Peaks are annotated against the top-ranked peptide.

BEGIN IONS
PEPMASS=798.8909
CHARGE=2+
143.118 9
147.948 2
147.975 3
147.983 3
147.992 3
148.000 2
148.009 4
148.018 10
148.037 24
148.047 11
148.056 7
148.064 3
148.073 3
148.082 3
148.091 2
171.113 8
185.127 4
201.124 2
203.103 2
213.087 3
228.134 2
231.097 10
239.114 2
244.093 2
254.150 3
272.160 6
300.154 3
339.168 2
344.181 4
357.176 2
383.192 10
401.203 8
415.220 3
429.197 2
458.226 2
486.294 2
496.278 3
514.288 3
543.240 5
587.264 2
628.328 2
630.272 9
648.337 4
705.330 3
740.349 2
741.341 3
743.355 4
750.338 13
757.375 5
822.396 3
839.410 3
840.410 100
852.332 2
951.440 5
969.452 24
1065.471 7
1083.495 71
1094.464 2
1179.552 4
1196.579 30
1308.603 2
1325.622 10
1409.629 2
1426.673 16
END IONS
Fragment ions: 185.127 y1 +R[Label:13C(6)15N(4)], 300.154 y2 +D, 429.197 y3 +E, 543.240 y4 +N, 630.272 y5 +S, 743.355 y6 +L, 840.410 y7 +P, 969.452 y8 +E, 1083.495 y9 +N, 1196.579 y10 +L, 1325.622 y11 +E, 1426.673 y12 +T, 171.113 b2 +AV, 272.160 b3 +T, 401.203 b4 +E, 514.288 b5 +L, 628.328 b6 +N, 757.375 b7 +E, 822.396 y7-H2O, 951.440 y8-H2O, 1179.552 y10-NH3, 1308.603 y11-NH3, 705.330 y12-NH3^2, 254.150 b3-H2O, 383.192 b4-H2O, 496.278 b5-H2O, 740.349 b7-NH3, 143.118 a2, 486.294 a5, 201.124 int. VT, 203.103 int. TE-CO, 213.087 int. TE-H2O, 228.134 int. LN, 231.097 int. TE, 244.093 int. NE, 339.168 int. ELN-H2O, 344.181 int. TEL, 357.176 int. ELN, 458.226 int. TELN
Putative peptide: AVTELNEPLSNEDR[Label:13C(6)15N(4)]
Match probability: 99%
Other contenders: -
Monoisotopic mass: 1595.7666 Da | Intensity explained: 76% | Bond coverage: 12 of 13 | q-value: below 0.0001 | Protein: 14-3-3 protein eta (YWHAH, Q04917) | Species: Homo sapiens | Order taken from the database: A1-V2

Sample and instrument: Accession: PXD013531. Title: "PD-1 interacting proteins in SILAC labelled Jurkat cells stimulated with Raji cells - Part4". Sample organism: Homo sapiens. Jurkat-PD-1-OST cells mixed with SILAC heavy (Lys8/Arg10) Raji cells plus SEE, lysed in n-dodecyl-β-maltoside, Strep-Tactin affinity purification, trypsin digestion; Orbitrap Fusion Lumos HCD data-dependent acquisition. The proteins were cleaved with trypsin. Note that the instrument was Orbitrap Fusion Lumos. The software merged each recognised isotope cluster into one peak at charge 1.